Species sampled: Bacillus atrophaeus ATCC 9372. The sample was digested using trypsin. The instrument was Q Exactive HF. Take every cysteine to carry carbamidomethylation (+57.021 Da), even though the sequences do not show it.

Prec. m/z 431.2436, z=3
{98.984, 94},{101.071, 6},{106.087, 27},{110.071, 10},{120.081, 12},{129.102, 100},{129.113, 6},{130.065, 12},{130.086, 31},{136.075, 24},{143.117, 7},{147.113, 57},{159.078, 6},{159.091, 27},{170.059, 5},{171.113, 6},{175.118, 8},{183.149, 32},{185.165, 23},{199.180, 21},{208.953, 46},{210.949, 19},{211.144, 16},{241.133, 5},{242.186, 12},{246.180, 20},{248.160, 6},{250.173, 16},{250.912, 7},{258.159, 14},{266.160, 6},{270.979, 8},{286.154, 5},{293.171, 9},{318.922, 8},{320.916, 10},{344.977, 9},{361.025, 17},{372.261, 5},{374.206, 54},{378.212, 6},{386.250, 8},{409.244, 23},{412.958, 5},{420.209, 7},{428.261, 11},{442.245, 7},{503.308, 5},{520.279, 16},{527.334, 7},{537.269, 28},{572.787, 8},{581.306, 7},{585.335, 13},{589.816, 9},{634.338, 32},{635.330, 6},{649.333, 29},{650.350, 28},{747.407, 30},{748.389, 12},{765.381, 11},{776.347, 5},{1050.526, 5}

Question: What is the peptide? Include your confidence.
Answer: LKWVNNQYVK
P(correct): 0.99

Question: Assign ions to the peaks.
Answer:
mz,ion
101.071,imm(Q)
129.102,y1-H2O+
130.086,y1-NH3+
136.075,imm(Y)
147.113,y1+
159.091,imm(W)
242.186,b2+
246.180,y2+
378.212,b6++
409.244,y3+
428.261,b3+
442.245,b7++
520.279,y4-NH3+
527.334,b4+
581.306,y9-NH3++
589.816,y9++
765.381,y6+
1050.526,y8+

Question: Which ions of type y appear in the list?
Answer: y1, y2, y3, y6, y8 and y9.

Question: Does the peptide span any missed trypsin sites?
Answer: Missed after K2; count 1.